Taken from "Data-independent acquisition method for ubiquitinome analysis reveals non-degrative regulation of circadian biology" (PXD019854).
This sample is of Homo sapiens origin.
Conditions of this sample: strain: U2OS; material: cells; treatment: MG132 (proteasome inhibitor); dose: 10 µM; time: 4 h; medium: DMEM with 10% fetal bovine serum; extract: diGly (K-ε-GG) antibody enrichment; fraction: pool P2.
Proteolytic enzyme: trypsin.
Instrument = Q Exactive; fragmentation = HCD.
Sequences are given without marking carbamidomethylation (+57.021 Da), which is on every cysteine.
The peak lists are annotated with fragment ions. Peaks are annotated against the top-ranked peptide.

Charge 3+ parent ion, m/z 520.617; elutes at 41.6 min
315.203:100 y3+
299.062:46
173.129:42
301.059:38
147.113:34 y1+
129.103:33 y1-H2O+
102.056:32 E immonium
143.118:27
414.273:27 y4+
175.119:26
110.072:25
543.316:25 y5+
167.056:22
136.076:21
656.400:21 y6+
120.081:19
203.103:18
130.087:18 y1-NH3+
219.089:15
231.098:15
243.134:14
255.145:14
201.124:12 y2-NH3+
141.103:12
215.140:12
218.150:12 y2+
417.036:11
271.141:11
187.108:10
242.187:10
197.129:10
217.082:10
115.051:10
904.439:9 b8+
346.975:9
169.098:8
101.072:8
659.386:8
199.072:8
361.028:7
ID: TK(gg)LGSSSEIEVPAK
Estimated confidence: good
Alternative assignments: none found
Mods: a diglycine remnant of ubiquitin on K2
Calculated mass: 1558.8203 Da
Explained intensity: 40%
Bond coverage: 6 of 13
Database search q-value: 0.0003
Species: Homo sapiens
Measured neutral mass: 1558.829 Da